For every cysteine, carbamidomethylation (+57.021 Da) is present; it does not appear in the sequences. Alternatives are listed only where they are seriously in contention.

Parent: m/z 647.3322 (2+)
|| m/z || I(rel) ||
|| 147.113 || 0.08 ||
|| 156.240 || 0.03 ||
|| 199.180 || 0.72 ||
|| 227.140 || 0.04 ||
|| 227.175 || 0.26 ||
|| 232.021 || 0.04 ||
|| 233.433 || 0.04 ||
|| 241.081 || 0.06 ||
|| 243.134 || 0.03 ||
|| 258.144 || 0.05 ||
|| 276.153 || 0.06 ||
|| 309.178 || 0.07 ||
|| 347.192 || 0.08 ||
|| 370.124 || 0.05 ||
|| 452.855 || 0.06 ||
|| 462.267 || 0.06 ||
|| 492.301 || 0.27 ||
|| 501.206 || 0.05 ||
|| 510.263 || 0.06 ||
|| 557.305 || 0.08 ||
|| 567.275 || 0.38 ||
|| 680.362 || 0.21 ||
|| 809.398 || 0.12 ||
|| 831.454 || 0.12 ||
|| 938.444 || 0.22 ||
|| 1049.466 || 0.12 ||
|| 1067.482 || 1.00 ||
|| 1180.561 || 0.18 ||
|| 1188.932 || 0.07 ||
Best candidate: IIEEEIGYAEK (confident, 99%)
Mods: none
Formula: C58H92N12O21
Share of listed intensity explained: 77%
Observed mass: 1292.650 Da
Order not fixed by the main ion series: none
Peak labels: y1 147.113; a2 199.180; b2 227.175; internal-IE 243.134; y2-H2O 258.144; y2 276.153; y3 347.192; y4 510.263; y5 567.275; y6 680.362; y7 809.398; y8 938.444; y9-H2O 1049.466; y9 1067.482; y10 1180.561

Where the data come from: Taxonomy: Arabidopsis thaliana. Digestion protease: trypsin.